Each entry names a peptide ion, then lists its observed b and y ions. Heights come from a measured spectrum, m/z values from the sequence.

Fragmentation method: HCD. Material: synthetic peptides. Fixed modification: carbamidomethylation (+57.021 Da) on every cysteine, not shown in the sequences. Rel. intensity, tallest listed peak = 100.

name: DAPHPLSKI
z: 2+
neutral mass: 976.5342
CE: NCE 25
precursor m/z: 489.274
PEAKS
132.102/19 "y1"
187.071/11 "b2"
260.197/4 "y2"
284.124/2 "b3"
347.229/5 "y3"
347.716/7 "y6²⁺"
396.242/100 "y7²⁺"
421.183/19 "b4"
423.727/12 "b8²⁺"
431.761/19 "y8²⁺"
460.313/2 "y4"
518.236/1 "b5"
557.366/44 "y5"
631.320/9 "b6"
694.425/7 "y6"
718.352/16 "b7"
791.477/19 "y7"
846.447/21 "b8"

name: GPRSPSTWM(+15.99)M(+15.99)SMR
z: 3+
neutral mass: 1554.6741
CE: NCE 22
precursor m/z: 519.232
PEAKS
175.119/10 "y1"
248.137/6 "b5²⁺"
270.617/7 "y4²⁺"
291.653/3 "b6²⁺"
306.159/2 "y2"
342.177/10 "b7²⁺"
344.135/29 "y5²⁺"
393.191/8 "y3"
398.215/4 "b4"
435.217/58 "b8²⁺"
437.174/61 "y6²⁺"
487.698/17 "y7²⁺"
508.735/65 "b9²⁺"
540.227/89 "y4"
579.741/3 "y9²⁺"
582.299/15 "b6"
623.257/19 "y10²⁺"
683.347/65 "b7"
687.262/100 "y5"
701.307/2 "y11²⁺"
869.426/18 "b8"
873.342/17 "y6"
974.389/3 "y7"
1016.462/4 "b9"

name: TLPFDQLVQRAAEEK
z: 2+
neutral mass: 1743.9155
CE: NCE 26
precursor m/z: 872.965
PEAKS
147.113/3 "y1"
215.139/4 "b2"
276.155/5 "y2"
312.192/1 "b3"
405.198/2 "y3"
476.235/1 "y4"
547.272/2 "y5"
586.325/4 "y10²⁺"
643.839/1 "y11²⁺"
703.373/3 "y6"
735.391/1 "b13²⁺"
765.899/100 "y13²⁺"
799.912/1 "b14²⁺"
822.441/3 "y14²⁺"
831.432/3 "y7"
930.500/3 "y8"
1043.584/2 "y9"
1171.643/4 "y10"
1198.658/1 "b10"
1286.670/2 "y11"
1340.732/2 "b12"
1469.775/4 "b13"
1530.791/3 "y13"

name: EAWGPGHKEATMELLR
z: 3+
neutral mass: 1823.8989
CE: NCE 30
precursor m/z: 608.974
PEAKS
175.119/14 "y1"
201.087/14 "b2"
288.203/4 "y2"
387.166/2 "b3"
401.287/13 "y3"
432.212/2 "b8²⁺"
444.188/4 "b4"
530.330/25 "y4"
545.800/7 "y9²⁺"
614.329/11 "y10²⁺"
642.840/3 "y11²⁺"
661.370/30 "y5"
691.366/46 "y12²⁺"
719.877/100 "y13²⁺"
762.418/29 "y6"
812.917/77 "y14²⁺"
833.455/19 "y7"
848.435/9 "y15²⁺"
962.498/14 "y8"
1090.593/11 "y9"

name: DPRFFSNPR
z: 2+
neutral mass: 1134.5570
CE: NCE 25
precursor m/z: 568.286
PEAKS
175.119/1 "y1"
272.172/1 "y2"
369.188/1 "b3"
462.246/1 "y7²⁺"
510.772/100 "y8²⁺"
620.315/1 "y5"
767.383/1 "y6"

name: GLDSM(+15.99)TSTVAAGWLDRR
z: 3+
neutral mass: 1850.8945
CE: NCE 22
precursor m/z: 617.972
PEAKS
166.114/2 "y2²⁺"
171.113/15 "b2"
286.140/9 "b3"
331.220/1 "y2"
373.172/3 "b4"
472.757/1 "y8²⁺"
520.207/3 "b5"
522.291/1 "y9²⁺"
572.815/1 "y10²⁺"
616.331/11 "y11²⁺"
621.255/1 "b6"
666.855/24 "y12²⁺"
740.372/15 "y13²⁺"
783.888/34 "y14²⁺"
841.402/100 "y15²⁺"

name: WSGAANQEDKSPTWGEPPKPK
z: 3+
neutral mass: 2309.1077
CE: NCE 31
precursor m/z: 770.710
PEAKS
147.113/8 "y1"
244.166/40 "y2"
274.119/20 "b2"
283.687/5 "y5²⁺"
331.140/6 "b3"
402.177/6 "b4"
469.313/9 "y4"
469.758/8 "y8²⁺"
566.366/100 "y5"
568.809/12 "y10²⁺"
612.325/5 "y11²⁺"
752.430/39 "y7"
798.407/11 "y14²⁺"
919.458/15 "y16²⁺"
938.509/25 "y8"
954.976/18 "y17²⁺"
990.495/10 "y18²⁺"
1019.005/40 "y19²⁺"
1039.557/9 "y9"
1062.521/39 "y20²⁺"
1136.610/22 "y10"
1223.642/15 "y11"

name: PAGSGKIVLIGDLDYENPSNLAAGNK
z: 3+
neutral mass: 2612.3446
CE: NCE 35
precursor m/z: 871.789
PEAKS
147.113/25 "y1"
169.097/33 "b2"
226.119/13 "b3"
261.156/13 "y2"
313.151/10 "b4"
318.177/17 "y3"
370.172/7 "b5"
389.214/36 "y4"
460.251/31 "y5"
468.797/7 "b10²⁺"
498.267/31 "b6"
554.822/18 "b12²⁺"
573.336/12 "y6"
611.351/26 "b7"
611.364/26 "b13²⁺"
668.877/15 "b14²⁺"
687.378/14 "y7"
710.420/22 "b8"
774.410/20 "y8"
823.504/37 "b9"
871.463/100 "y9"
871.952/50 "b17²⁺"
936.588/17 "b10"
985.506/31 "y10"
1114.549/19 "y11"
1336.747/15 "b14"